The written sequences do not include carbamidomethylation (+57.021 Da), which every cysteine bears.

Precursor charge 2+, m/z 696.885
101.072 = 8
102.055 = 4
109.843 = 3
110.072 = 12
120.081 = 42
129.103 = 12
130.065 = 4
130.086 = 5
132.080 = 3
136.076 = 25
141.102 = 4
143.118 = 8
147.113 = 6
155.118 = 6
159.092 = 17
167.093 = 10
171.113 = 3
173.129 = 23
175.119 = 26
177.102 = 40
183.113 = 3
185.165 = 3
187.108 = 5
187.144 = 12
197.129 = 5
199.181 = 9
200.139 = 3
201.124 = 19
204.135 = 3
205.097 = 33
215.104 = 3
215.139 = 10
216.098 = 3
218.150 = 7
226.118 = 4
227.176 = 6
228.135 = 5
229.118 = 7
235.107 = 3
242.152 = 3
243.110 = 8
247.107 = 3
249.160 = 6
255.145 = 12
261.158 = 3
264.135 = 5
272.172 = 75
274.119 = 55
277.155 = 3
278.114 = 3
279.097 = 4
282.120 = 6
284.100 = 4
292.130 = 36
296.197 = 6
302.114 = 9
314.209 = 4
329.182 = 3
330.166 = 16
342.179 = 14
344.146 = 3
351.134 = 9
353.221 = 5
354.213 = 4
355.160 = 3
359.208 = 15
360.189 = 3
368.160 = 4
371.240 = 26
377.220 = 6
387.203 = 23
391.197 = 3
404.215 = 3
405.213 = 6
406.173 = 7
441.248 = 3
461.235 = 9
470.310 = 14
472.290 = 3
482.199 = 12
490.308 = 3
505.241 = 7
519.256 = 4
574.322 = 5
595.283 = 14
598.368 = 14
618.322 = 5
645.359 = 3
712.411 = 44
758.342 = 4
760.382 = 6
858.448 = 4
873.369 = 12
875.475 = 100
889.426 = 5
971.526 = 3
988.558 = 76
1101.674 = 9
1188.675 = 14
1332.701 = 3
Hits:
* GFSILYNQVVPR (almost certain, 99%)
Modified residues: none
Chemical formula: C65H101N17O17
Share of listed intensity explained: 71%
Backbone bonds with an ion: 10 of 11
Observed mass: 1391.755 Da
Specificity: one end was not made by the enzyme
Stretches of unproven order: G1-F2
Ion assignments: 101.072 is Imm-Q, 120.081 is Imm-F, 136.076 is Imm-Y, 173.129 is internal SI-CO, 175.119 is y1, 177.102 is a2, 183.113 is internal SI-H2O, 197.129 is internal VP, 199.181 is internal IL-CO, 200.139 is internal QV-CO, 201.124 is internal SI, 205.097 is b2, 227.176 is internal IL, 228.135 is internal QV, 235.107 is internal FS, 243.110 is internal NQ, 249.160 is internal LY-CO, 255.145 is y2-NH3, 264.135 is a3, 272.172 is y2, 274.119 is b3-H2O, 277.155 is internal LY, 278.114 is internal YN, 292.130 is b3, 296.197 is internal VVP, 314.209 is internal SIL, 342.179 is internal NQV, 354.213 is y3-NH3, 371.240 is y3, 377.220 is a4, 387.203 is b4-H2O, 391.197 is internal LYN, 405.213 is b4, 406.173 is internal YNQ, 441.248 is internal NQVV, 470.310 is y4, 505.241 is internal YNQV, 519.256 is internal LYNQ, 598.368 is y5, 712.411 is y6, 858.448 is y7-NH3, 875.475 is y7, 971.526 is y8-NH3, 988.558 is y8, 1188.675 is y10

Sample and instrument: The sample originates from Methylomonas sp. Experimental condition: strain: DH-1; material: cells; medium: nitrate mineral salts medium with 20% methane. Proteins were proteolysed with trypsin. How were the spectra acquired? On Q Exactive Plus, using HCD.